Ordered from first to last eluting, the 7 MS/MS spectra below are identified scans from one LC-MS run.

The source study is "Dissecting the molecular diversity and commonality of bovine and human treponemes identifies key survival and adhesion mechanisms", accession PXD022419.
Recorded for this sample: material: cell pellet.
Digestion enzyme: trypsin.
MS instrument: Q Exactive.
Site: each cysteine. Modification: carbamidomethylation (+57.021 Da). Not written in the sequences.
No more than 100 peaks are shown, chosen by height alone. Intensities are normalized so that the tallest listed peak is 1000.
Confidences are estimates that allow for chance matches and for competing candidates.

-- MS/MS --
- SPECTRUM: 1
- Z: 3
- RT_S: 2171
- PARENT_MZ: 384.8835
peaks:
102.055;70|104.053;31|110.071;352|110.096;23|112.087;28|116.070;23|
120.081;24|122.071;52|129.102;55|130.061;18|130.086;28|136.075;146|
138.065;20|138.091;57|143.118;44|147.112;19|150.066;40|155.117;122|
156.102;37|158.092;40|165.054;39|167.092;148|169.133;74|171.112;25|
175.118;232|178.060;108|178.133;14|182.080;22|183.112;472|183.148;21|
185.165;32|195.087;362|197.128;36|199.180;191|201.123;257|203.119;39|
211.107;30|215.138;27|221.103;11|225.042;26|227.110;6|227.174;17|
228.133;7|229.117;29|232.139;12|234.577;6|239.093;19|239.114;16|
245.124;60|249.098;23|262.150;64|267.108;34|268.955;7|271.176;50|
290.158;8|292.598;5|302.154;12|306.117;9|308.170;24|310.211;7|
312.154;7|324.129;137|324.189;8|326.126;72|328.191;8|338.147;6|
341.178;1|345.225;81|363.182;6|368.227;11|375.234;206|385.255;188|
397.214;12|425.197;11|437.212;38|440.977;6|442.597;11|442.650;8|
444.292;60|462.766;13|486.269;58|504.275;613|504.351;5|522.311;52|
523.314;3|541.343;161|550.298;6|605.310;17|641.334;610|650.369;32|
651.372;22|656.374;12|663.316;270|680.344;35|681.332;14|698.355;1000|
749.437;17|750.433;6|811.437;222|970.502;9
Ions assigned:
m/z 102.06: a1
m/z 110.07: H immonium
m/z 112.09: R-17 immonium
m/z 143.12: int IG-28
m/z 158.09: y1-17
m/z 167.09: int GH-28
m/z 171.11: int IG
m/z 175.12: y1
m/z 195.09: int GH
m/z 199.18: int LI-28
m/z 201.12: a2
m/z 211.11: b2-18
m/z 227.17: int LI
m/z 229.12: b2
m/z 239.11: int HE-28
m/z 245.12: y2-17
m/z 249.10: int HE-18
m/z 262.15: y2
m/z 267.11: int HE
m/z 306.12: int GHE-18
m/z 308.17: int IGH
m/z 324.13: int GHE
m/z 324.19: b3-18
m/z 375.23: y3
m/z 397.21: y7-18^2+
m/z 437.21: int IGHE
m/z 462.77: y8^2+
m/z 486.27: y4-18
m/z 504.28: y4
m/z 641.33: y5
m/z 680.34: y6-18
m/z 681.33: y6-17
m/z 698.36: y6
m/z 811.44: y7
Best match: EVLIGHEISR (confidence 99%)
Further peaks fit a co-eluting peptide: IDPVIGR/2 at m/z 385.23, with y2 232.14, y3 345.23, y4 444.29, y5 541.34, y6 656.37

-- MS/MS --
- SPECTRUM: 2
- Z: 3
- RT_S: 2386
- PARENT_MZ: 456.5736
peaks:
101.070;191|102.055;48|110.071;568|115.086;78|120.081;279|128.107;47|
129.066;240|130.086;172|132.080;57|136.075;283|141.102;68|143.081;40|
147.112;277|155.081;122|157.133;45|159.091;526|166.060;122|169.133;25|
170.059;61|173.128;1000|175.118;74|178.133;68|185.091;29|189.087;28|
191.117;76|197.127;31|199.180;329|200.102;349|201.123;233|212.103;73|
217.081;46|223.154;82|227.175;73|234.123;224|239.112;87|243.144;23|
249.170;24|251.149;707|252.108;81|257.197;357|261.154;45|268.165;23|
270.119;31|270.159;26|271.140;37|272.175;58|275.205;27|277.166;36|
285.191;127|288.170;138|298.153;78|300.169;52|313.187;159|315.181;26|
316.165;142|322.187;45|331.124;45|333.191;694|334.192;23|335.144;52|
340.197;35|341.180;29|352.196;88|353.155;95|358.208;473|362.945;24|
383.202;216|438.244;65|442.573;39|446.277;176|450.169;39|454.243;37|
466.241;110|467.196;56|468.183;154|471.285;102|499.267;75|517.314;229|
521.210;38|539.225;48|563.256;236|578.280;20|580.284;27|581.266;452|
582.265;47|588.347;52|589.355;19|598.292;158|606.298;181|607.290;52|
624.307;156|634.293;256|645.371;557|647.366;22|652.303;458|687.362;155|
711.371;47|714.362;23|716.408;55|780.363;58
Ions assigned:
m/z 101.07: int AG-28
m/z 110.07: H immonium
m/z 115.09: int AA-28
m/z 129.07: int AG
m/z 130.09: y1-17
m/z 143.08: int AA
m/z 147.11: y1
m/z 159.09: W immonium
m/z 200.10: int AAG
m/z 223.15: a2
m/z 239.11: int HT
m/z 251.15: b2
m/z 271.14: int AAGA
m/z 272.18: int LW-28
m/z 300.17: int LW
m/z 313.19: int GAAL
m/z 315.18: y2-18
m/z 316.17: y2-17
m/z 331.12: int TGGD
m/z 333.19: y2
m/z 334.19: y2 iso1
m/z 352.20: b3
m/z 353.16: int HTGG
m/z 438.24: a5
m/z 446.28: y3
m/z 466.24: b5
m/z 517.31: y4
m/z 563.26: b6-18
m/z 581.27: b6
m/z 582.27: b6 iso1
m/z 588.35: y5
m/z 589.36: y5 iso1
m/z 624.31: a7
m/z 634.29: b7-18
m/z 645.37: y6
m/z 652.30: b7
m/z 716.41: y7
m/z 780.36: b9
Best match: LHTGGDAAGAALWK (confidence 99%)

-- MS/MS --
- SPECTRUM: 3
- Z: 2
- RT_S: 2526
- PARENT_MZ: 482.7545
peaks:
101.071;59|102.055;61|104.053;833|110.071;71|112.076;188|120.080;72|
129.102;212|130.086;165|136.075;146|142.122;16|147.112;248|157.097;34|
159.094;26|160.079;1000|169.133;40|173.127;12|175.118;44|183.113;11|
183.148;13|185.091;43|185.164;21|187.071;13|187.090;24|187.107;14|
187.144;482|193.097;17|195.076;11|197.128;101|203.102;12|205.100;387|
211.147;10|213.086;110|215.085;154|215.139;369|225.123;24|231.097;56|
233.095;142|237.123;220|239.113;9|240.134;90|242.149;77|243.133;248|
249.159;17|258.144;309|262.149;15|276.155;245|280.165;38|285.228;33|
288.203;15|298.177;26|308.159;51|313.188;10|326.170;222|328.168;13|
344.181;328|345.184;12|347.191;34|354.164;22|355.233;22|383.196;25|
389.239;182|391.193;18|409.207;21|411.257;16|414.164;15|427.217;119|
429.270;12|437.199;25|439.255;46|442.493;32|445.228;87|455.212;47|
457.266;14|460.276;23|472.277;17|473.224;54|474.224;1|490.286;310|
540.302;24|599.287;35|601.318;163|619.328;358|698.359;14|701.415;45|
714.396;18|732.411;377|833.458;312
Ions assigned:
m/z 102.06: E immonium
m/z 104.05: M immonium
m/z 129.10: y1-18
m/z 130.09: y1-17
m/z 147.11: y1
m/z 187.14: int TI-28
m/z 197.13: int TI-18
m/z 203.10: int ET-28
m/z 205.10: a2
m/z 213.09: int ET-18
m/z 215.09: b2-18
m/z 215.14: int TI
m/z 225.12: int IE-18
m/z 231.10: int ET
m/z 233.10: b2
m/z 243.13: int IE
m/z 258.14: y2-18
m/z 276.16: y2
m/z 326.17: int TIE-18
m/z 328.17: b3-18
m/z 344.18: int TIE
m/z 345.18: int TIE iso1
m/z 389.24: y3
m/z 445.23: int TIET
m/z 457.27: int IETL
m/z 472.28: y4-18
m/z 473.22: int ETLE
m/z 474.22: int ETLE iso1
m/z 490.29: y4
m/z 601.32: y5-18
m/z 619.33: y5
m/z 714.40: y6-18
m/z 732.41: y6
m/z 833.46: y7
Best match: MTIETLEK (confidence 99%)

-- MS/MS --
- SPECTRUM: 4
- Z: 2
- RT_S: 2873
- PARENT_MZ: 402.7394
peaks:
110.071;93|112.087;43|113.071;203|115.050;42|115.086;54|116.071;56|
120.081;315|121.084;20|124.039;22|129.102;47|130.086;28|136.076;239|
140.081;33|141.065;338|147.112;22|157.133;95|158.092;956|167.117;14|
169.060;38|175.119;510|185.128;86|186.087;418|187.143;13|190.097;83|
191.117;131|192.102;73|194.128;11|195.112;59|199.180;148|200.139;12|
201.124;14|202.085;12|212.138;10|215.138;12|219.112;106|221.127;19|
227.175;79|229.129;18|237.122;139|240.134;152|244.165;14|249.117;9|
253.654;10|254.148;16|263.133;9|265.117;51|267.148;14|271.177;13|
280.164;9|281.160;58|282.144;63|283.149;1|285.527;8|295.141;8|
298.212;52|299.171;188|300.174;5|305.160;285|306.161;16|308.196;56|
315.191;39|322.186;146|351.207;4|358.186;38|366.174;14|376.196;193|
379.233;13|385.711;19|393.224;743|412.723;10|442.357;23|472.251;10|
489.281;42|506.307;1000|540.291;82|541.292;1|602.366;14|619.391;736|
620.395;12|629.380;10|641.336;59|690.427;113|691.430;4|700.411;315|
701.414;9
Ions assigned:
m/z 112.09: R-17 immonium
m/z 120.08: F immonium
m/z 121.08: F immonium iso1
m/z 157.13: int AL-28
m/z 158.09: a2
m/z 169.06: b2-17
m/z 175.12: y1
m/z 185.13: int AL
m/z 186.09: b2
m/z 191.12: int AF-28
m/z 199.18: int LI-28
m/z 219.11: int AF
m/z 227.18: int LI
m/z 253.65: y4^2+
m/z 271.18: a3
m/z 281.16: b3-18
m/z 282.14: b3-17
m/z 283.15: b3-17 iso1
m/z 298.21: int ALI
m/z 299.17: b3
m/z 300.17: b3 iso1
m/z 305.16: y2-17
m/z 306.16: y2-17 iso1
m/z 322.19: y2
m/z 376.20: y3-17
m/z 393.22: y3
m/z 489.28: y4-17
m/z 506.31: y4
m/z 602.37: y5-17
m/z 619.39: y5
m/z 620.40: y5 iso1
m/z 690.43: y6
m/z 691.43: y6 iso1
Best match: NALIAFR (confidence 99%)

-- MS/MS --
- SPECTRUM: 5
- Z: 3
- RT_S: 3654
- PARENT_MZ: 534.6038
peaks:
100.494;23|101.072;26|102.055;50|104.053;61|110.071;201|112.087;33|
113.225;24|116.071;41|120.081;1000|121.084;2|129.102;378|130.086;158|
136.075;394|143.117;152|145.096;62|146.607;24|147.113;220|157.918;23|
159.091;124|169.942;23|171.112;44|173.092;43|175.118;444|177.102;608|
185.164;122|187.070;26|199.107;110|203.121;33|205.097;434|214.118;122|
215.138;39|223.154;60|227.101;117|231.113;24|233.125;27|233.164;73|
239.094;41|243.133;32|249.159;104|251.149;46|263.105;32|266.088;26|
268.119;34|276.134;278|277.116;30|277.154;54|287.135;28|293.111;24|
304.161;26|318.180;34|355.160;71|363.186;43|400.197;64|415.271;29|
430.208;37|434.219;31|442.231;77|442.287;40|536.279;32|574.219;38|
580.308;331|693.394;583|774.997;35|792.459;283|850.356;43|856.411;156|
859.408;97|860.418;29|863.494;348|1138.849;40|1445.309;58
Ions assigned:
m/z 101.07: Q immonium
m/z 102.06: E immonium
m/z 104.05: M immonium
m/z 129.10: y1-18
m/z 130.09: y1-17
m/z 147.11: y1
m/z 159.09: W immonium
m/z 173.09: y3-18^2+
m/z 214.12: b2
m/z 363.19: y3
m/z 400.20: b3
m/z 430.21: y8^2+
m/z 434.22: y4
m/z 859.41: y8
m/z 860.42: y8 iso1
Best match: VNWIMVPEQAASEK (confidence 90%)

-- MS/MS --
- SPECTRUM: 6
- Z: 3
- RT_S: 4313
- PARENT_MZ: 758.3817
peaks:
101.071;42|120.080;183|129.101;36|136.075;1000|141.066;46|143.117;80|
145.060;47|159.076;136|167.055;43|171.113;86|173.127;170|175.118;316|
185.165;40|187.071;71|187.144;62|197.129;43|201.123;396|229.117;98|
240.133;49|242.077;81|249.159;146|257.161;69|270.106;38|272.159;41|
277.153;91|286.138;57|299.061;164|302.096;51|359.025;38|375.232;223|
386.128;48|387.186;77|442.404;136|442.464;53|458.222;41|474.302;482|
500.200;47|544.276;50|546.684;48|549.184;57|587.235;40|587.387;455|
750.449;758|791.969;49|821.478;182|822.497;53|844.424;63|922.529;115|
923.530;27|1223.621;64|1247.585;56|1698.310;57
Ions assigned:
m/z 136.08: Y immonium
m/z 141.07: int TG-18
m/z 143.12: int GL-28
m/z 145.06: b2
m/z 159.08: int TG
m/z 171.11: int GL
m/z 173.13: int VT-28
m/z 175.12: y1
m/z 187.07: int DA
m/z 201.12: int VT
m/z 229.12: int LD
m/z 242.08: b3-18
m/z 249.16: int YI-28
m/z 257.16: y2-17
m/z 272.16: int TGL
m/z 277.15: int YI
m/z 286.14: int GLD
m/z 302.10: int DAD
m/z 375.23: y3
m/z 386.13: b5-18
m/z 387.19: int TGLD
m/z 474.30: y4
m/z 549.18: b6-18
m/z 587.39: y5
m/z 750.45: y6
m/z 821.48: y7
m/z 922.53: y8
m/z 923.53: y8 iso1
m/z 1223.62: y11
Best match: GSDGSYIVTGLDADTAYIVTVR (confidence 90%)

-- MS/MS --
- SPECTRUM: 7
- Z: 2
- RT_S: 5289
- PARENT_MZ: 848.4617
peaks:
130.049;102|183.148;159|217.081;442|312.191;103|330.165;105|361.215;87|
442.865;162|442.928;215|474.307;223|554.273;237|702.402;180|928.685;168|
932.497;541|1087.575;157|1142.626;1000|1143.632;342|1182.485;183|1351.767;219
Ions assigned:
m/z 361.22: y3
m/z 474.31: y4
m/z 554.27: b5
m/z 702.40: y6
m/z 932.50: y8
m/z 1142.63: y10
m/z 1143.63: y10 iso1
Best match: [Gln->pyro-Glu]-QLLDTPITELDLSVR (confidence 90%)